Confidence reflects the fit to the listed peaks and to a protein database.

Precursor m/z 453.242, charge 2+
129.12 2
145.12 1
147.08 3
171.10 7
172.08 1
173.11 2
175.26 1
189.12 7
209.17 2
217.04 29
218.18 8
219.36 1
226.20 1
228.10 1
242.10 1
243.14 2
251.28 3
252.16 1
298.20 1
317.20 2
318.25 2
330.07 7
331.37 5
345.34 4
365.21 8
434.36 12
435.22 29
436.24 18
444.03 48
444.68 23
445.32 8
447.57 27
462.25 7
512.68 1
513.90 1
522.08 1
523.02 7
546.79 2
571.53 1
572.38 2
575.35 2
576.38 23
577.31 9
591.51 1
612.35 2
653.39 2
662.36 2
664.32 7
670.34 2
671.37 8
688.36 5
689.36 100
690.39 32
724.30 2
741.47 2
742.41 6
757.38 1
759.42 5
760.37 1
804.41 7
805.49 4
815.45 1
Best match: TDLNMLAK
How sure: 0.99
Lower-ranked matches: none
Modifications: none; Neutral mass: 904.469 Da; Order taken from the database: none
Fragment assignments:
mz,ion
147.08,y1
331.37,y3
462.25,y4
576.38,y5
689.36,y6
345.34,y6^2
804.41,y7
217.04,b2
330.07,b3
688.36,b6
759.42,b7
445.32,y4-NH3
741.47,b7-H2O
742.41,b7-NH3
189.12,a2
671.37,b6-NH3 or y6-H2O
577.31,y5 iso1
690.39,y6 iso1
760.37,b7 iso1
805.49,y7 iso1

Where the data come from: Sample origin: Arabidopsis thaliana. Digestion enzyme: trypsin. Note that the instrument was LTQ Orbitrap Velos. The fragment scans are low resolution (about ±0.5 m/z).